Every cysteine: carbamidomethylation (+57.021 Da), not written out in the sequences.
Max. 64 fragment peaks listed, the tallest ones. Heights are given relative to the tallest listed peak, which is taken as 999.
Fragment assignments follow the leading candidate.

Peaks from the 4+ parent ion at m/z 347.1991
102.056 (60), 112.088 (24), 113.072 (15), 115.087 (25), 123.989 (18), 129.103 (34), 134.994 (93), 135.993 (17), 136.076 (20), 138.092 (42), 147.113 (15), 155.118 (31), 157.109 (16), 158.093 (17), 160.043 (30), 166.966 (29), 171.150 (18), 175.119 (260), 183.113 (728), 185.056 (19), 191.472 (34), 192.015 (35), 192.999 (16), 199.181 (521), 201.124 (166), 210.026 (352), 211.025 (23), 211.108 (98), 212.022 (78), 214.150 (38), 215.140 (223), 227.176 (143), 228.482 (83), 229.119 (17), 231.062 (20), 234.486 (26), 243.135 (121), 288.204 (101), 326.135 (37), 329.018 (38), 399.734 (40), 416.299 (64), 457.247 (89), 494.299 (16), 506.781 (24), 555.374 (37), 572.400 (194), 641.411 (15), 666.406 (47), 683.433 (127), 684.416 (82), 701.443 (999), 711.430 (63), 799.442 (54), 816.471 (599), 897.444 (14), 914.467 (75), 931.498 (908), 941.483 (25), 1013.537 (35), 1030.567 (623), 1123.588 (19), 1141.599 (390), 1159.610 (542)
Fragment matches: [(102.06, "E immonium"), (112.09, "R-NH3 immonium"), (157.11, "y1-H2O"), (158.09, "y1-NH3"), (175.12, "y1"), (191.47, "y4(3+)"), (199.18, "a2"), (201.12, "internal EV-CO"), (211.11, "internal EV-H2O"), (215.14, "internal IE-CO"), (227.18, "b2"), (229.12, "internal EV"), (231.06, "internal DD"), (234.49, "y5(3+)"), (243.14, "internal IE"), (288.20, "y2"), (399.73, "y6-H2O(2+)"), (416.30, "y3"), (457.25, "y7-H2O(2+)"), (506.78, "y8-H2O(2+)"), (555.37, "y4-NH3"), (572.40, "y4"), (683.43, "y5-H2O"), (684.42, "y5-NH3"), (701.44, "y5"), (799.44, "y6-NH3"), (816.47, "y6"), (914.47, "y7-NH3"), (931.50, "y7"), (1013.54, "y8-NH3"), (1030.57, "y8"), (1141.60, "y9-H2O"), (1159.61, "y9")]
Candidate sequences: {"LIEVDDERKLR": "secure, 99%"}
Chemical formula: C59H104N18O20
Precursor error: -0.1 ppm
Matched intensity: 77%
Cleavages seen: 9 of 10
Source protein: Small ribosomal subunit protein eS6 (Rps6, P62754)
Location: 15-25
Taxon: Mus musculus
Neutral mass: 1384.767 Da

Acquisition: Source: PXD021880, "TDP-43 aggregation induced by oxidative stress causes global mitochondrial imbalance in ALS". This one is from Mus musculus. For digestion, trypsin was used. Spectra were acquired on Q Exactive HF. Charge deconvolution was applied to those fragments whose charge was readable.